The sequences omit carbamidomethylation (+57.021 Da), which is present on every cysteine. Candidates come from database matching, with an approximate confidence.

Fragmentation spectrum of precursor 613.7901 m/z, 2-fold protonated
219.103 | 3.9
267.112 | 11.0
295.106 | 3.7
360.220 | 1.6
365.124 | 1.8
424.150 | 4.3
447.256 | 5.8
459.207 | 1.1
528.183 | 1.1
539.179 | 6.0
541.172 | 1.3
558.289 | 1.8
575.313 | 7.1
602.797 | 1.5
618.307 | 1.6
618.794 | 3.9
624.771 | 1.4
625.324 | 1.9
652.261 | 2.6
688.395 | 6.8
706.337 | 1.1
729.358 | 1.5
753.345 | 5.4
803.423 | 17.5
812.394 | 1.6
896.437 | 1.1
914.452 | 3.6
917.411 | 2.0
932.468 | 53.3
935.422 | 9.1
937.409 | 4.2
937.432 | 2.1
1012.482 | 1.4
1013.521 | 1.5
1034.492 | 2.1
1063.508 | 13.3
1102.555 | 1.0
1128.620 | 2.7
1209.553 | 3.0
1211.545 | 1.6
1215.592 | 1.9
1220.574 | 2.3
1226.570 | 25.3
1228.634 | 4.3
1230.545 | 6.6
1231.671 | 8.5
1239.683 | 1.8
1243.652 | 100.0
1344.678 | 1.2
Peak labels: 360.22 (y3 +NVK), 447.26 (y4 +S), 575.31 (y5 +Q), 688.40 (y6 +I), 803.42 (y7 +D), 932.47 (y8 +E), 1063.51 (y9 +M), 295.11 (b2 +YM), 424.15 (b3 +E), 539.18 (b4 +D), 652.26 (b5 +I), 558.29 (y5-NH3), 914.45 (y8-H2O), 267.11 (a2), 1226.57 (p)
Suggested sequence: YMEDIQSNVK
P(correct): 0.99
Formula: C52H83N13O19S
Monoisotopic mass: 1225.5649 Da
Error: +0.6 ppm
Share of listed intensity explained: 47%
Backbone bonds with an ion: 7 of 9
Source protein: Centrosomal protein of 135 kDa (Cep135, Q6P5D4)
Taxon: Mus musculus
Order not shown by the fragments: N8-K10

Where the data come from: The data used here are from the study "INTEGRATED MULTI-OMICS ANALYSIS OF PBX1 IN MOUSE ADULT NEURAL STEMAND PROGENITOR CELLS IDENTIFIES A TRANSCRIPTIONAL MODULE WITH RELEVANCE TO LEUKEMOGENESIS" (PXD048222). The origin of the sample is Mus musculus. Proteolysis was carried out with trypsin. Instrument for these spectra: timsTOF Pro 2. Where isotope peaks gave a fragment's charge, it was converted to its singly charged m/z.